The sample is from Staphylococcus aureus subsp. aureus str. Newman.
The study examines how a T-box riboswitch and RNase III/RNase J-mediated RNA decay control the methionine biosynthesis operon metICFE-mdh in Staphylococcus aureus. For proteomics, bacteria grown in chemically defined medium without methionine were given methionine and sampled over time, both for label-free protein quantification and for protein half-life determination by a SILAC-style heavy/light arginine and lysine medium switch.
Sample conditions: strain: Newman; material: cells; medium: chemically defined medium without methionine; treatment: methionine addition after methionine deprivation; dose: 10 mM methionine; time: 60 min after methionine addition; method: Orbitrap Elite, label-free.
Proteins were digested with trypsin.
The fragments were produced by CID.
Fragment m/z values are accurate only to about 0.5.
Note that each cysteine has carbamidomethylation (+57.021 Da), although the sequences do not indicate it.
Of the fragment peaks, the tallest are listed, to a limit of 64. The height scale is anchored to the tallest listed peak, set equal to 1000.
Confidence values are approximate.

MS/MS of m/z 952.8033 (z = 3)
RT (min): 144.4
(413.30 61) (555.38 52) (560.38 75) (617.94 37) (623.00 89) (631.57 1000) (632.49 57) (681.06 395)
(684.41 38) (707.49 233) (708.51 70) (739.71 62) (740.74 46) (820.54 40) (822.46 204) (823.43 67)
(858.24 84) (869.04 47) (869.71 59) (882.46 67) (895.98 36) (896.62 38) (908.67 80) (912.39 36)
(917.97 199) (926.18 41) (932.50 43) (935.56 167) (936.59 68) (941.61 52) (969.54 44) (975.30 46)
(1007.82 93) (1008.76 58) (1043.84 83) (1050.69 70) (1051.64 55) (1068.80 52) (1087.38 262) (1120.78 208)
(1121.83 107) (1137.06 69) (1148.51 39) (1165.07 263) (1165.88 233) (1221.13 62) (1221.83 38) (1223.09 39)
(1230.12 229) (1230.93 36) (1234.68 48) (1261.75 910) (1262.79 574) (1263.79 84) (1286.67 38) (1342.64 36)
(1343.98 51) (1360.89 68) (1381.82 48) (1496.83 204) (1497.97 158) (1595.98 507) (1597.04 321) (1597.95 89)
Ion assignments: 413.30 = y3+; 560.38 = y4+; 617.94 = b12++; 631.57 = y10++; 681.06 = y11++; 684.41 = b7+; 707.49 = y5+; 708.51 = y5+ isotope; 822.46 = y6+; 823.43 = y6+ isotope; 858.24 = y22+++; 869.04 = y14++; 908.67 = b9+; 935.56 = y7+; 936.59 = y7+ isotope; 975.30 = y16++; 1007.82 = b10+; 1008.76 = b10+ isotope; 1043.84 = y17++; 1050.69 = y8+; 1051.64 = y8+ isotope; 1087.38 = y18++; 1120.78 = b11+; 1121.83 = b11+ isotope; 1165.07 = y20++; 1234.68 = b12+; 1261.75 = y10+; 1262.79 = y10+ isotope; 1343.98 = y23++; 1360.89 = y11+; 1381.82 = b13+; 1496.83 = b14+; 1497.97 = b14+ isotope; 1595.98 = b15+; 1597.04 = b15+ isotope
Leading candidate: GIDIEGVSHVINFDVPNDIDFFTHR, 99%
Elemental formula: C129H190N34O40 | Theoretical neutral mass: 2855.3879 Da | Error: +0.1 ppm | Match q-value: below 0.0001 | Protein: DEAD-box ATP-dependent RNA helicase CshB (cshB, A0A0H3KGR0) | Species: Staphylococcus aureus | Precursor neutral mass: 2855.388 Da